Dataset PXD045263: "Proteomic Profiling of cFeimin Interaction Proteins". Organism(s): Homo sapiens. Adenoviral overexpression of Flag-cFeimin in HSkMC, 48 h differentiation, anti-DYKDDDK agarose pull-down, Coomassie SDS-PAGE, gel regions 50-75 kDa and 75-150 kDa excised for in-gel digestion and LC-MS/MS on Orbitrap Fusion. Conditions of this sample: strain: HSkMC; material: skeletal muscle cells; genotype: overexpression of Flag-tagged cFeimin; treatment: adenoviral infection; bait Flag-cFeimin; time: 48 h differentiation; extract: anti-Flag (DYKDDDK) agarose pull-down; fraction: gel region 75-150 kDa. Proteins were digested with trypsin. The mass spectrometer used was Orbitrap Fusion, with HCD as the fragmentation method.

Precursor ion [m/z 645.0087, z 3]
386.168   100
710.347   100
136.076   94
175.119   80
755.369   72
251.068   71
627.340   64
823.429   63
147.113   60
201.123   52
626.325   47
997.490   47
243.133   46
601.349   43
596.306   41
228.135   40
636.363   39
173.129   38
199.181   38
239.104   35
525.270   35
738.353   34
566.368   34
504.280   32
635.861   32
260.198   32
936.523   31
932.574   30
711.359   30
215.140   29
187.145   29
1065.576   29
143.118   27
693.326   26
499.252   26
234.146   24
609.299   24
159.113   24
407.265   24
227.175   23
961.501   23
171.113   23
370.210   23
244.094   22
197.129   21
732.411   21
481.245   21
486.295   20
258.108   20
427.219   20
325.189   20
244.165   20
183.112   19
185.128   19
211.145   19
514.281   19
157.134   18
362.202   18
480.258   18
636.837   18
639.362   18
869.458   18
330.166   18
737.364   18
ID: QQLQQELELLNAYQSK
Chance of being right: 0.99
Modified residues: none
Elemental formula: C84H137N23O29
Mass error: +4.7 ppm
Matched intensity: 43%
Bonds covered: 12 of 15
Order taken from the database: Q1-L3
Fragment ions: 136.076 -> Y immonium, 147.113 -> y1+, 234.146 -> y2+, 362.202 -> y3+, 370.210 -> b3+, 386.168 -> internal-QQE, 480.258 -> b4-H2O+, 481.245 -> b4-NH3+, 499.252 -> internal-LQQE, 525.270 -> y4+, 596.306 -> y5+, 609.299 -> b5-NH3+, 626.325 -> b5+, 693.326 -> y6-NH3+, 710.347 -> y6+, 737.364 -> b6-H2O+, 738.353 -> b6-NH3+, 755.369 -> b6+, 823.429 -> y7+, 936.523 -> y8+, 997.490 -> b8+, 1065.576 -> y9+